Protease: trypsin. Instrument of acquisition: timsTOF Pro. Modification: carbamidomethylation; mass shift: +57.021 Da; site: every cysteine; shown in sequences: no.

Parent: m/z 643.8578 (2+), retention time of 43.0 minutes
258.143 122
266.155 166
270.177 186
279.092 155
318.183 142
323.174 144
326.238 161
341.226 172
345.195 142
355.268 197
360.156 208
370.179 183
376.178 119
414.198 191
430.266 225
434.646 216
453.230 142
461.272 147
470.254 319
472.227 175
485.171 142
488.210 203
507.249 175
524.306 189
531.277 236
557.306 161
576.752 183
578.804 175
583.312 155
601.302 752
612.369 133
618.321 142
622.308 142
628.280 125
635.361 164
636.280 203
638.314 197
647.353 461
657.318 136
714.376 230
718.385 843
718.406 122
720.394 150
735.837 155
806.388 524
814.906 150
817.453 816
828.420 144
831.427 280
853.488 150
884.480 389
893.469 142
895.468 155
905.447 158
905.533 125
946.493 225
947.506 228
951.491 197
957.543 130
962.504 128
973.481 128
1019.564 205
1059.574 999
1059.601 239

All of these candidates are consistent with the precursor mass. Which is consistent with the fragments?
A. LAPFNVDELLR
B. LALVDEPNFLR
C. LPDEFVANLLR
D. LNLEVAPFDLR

Candidate D. Matched b and y ions by option: 0 for A, 0 for B, 0 for C and 7 for D.

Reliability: 99%
What each peak is: b4-NH3 at 453.230, b4 at 470.254, y10-NH3 2+ at 578.804, y5 at 647.353, y6 at 718.385, b7-NH3 at 720.394, y7 at 817.453, b8 at 884.480, y8 at 946.493, y9 at 1059.574